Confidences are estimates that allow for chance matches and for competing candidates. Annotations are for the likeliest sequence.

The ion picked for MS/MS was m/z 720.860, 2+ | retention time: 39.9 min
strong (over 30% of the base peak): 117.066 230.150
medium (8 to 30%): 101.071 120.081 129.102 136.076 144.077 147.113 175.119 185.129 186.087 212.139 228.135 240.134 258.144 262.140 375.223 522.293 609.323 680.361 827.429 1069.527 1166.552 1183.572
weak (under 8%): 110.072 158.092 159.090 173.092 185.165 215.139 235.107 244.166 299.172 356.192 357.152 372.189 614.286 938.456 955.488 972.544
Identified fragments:
ion	m/z
y1+ +K	147.113
y2+ +D	262.140
y3+ +I	375.223
y4+ +F	522.293
y5+ +S	609.323
y6+ +A	680.361
y7+ +F	827.429
y8+ +Q	955.488
y9+ +N	1069.527
y10+ +N	1183.572
b2+ +(+57.02)-SL	258.144
b3+ +N	372.189
b5+ +NQ	614.286
y1-H2O+	129.102
y8-NH3+	938.456
y10-NH3+	1166.552
b2-H2O+	240.134
a1+	117.066
a2+	230.150
LN internal	228.135
SF internal	235.107
NNQ internal	357.152
imm Q	101.071
imm F	120.081
Peptide matches:
* (+57.02)-SLNNQFASFIDK - 65%
Measured neutral mass: 1439.705 Da

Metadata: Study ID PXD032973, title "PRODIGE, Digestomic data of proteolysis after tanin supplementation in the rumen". The sample was taken from Medicago x varia. The study examines how tannin supplementation affects the fate of dietary alfalfa protein along the ruminant digestive tract, using a dynamic in vitro digester under controlled conditions. Peptides and proteins released during digestion were identified by high-resolution LC-MS/MS with label-free quantitation. Enzymatic digestion was performed using trypsin.